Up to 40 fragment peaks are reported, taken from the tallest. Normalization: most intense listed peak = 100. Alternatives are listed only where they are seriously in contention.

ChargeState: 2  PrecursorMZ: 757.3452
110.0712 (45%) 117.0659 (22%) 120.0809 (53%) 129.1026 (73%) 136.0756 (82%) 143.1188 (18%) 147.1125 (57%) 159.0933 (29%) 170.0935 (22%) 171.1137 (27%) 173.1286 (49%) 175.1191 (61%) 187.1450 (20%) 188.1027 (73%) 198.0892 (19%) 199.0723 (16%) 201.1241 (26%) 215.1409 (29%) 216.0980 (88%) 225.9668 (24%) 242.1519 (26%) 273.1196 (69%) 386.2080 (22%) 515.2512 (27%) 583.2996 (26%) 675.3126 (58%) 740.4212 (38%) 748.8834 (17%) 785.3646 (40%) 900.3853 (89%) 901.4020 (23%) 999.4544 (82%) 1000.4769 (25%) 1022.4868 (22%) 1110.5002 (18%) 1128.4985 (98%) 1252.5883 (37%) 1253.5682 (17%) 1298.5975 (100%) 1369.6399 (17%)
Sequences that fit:
#1 (+57.02)-SAGLEVDSDFGGFR: probable
Modified residues: carbamidomethylation on the N-terminus; Molecular formula: C65H96N18O24; Theoretical neutral mass: 1512.6845 Da; Precursor mass error: -5.7 ppm; Matched intensity: 57%; Cleavages seen: 9 of 13; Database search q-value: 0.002; Observed mass: 1512.676 Da; Residues the ladder does not order: S8-D9, F10-F13
Peak labels:
- y1, 175.1191
- y5, 583.2996
- y7, 785.3646
- y8, 900.3853
- y9, 999.4544
- y10, 1128.4985
- y12, 1298.5975
- y13, 1369.6399
- b2, 216.0980
- b3, 273.1196
- b4, 386.2080
- b5, 515.2512
- b2-H2O, 198.0892
- a1, 117.0659
- a2, 188.1027
- internal-GL-CO, 143.1188
- internal-GL, 171.1137
- internal-AGL, 242.1519
- immonium F, 120.0809

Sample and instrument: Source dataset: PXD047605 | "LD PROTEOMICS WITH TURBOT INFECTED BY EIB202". The specimen is from Scophthalmus maximus. Sample details: material: liver lipid droplets; time: 48 hours post-injection; treatment: PBS injection (control). Protein digestion was performed with trypsin. The mass spectrometer used was Q Exactive HF, with HCD as the fragmentation method.